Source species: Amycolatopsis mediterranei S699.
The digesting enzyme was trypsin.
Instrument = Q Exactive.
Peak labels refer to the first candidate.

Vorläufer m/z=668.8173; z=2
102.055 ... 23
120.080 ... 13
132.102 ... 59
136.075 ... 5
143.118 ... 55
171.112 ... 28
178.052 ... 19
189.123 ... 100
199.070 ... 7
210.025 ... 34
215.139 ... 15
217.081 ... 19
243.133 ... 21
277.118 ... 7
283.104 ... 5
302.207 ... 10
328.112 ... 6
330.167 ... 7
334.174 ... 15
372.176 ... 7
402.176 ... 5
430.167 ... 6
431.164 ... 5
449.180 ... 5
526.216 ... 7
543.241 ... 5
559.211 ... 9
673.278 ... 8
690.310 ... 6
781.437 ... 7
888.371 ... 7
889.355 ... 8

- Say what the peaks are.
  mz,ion
102.055,Imm-E
120.080,Imm-F
132.102,y1
171.112,y2-18
189.123,y2
199.070,int. ES-18
215.139,a2
217.081,int. ES
243.133,b2
277.118,int. FE
302.207,y3
330.167,int. SEL
372.176,b3
526.216,b5-17
543.241,b5
673.278,b6-17
690.310,b6
888.371,b8-18
889.355,b8-17

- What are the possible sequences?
  LEEGNFESELGL (99%)

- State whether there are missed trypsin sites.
  No site was missed.

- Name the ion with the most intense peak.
  The m/z 189.123 peak is y2, meaning the last 2 residues (GL), charge 1+.

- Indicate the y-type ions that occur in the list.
  y1, y2 and y3.